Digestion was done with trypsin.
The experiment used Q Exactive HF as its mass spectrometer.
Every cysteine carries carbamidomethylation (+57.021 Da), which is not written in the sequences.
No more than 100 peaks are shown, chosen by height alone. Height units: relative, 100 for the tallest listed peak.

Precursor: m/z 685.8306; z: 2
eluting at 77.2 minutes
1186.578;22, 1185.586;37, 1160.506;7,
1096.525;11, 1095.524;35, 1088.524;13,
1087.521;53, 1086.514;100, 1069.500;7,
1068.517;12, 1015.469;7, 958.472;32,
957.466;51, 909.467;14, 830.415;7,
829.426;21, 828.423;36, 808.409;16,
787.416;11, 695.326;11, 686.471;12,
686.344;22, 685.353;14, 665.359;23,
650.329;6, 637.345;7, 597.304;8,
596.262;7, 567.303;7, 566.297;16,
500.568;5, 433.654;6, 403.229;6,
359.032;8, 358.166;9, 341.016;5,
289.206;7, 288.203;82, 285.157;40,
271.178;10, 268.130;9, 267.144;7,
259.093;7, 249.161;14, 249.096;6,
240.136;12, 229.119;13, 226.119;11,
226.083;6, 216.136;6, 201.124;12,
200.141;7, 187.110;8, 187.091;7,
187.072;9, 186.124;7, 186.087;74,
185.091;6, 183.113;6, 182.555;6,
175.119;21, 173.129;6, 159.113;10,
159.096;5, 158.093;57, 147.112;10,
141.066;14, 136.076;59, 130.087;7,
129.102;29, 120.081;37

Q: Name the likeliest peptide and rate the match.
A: NAVEEYVYDLR 99%

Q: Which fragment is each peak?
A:
imm(Y)	136.076
a2+	158.093
a2+ 13C	159.096
y1+	175.119
b2+	186.087
b2+ 13C	187.091
internal-VE-CO	201.124
internal-VE	229.119
internal-EE	259.093
b3-H2O+	267.144
b3-NH3+	268.130
y2-NH3+	271.178
b3+	285.157
y2+	288.203
y2+ 13C	289.206
y3+	403.229
y4+	566.297
y4+ 13C	567.303
y5+	665.359
y6+	828.423
y6+ 13C	829.426
y7+	957.466
y7+ 13C	958.472
y8-H2O+	1068.517
y8-NH3+	1069.500
y8+	1086.514
y8+ 13C	1087.521
y8+ 13C2	1088.524
y9+	1185.586

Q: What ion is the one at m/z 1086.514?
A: The ion at m/z 1086.514 is y8+, corresponding to the last 8 residues (EEYVYDLR), charge 1+.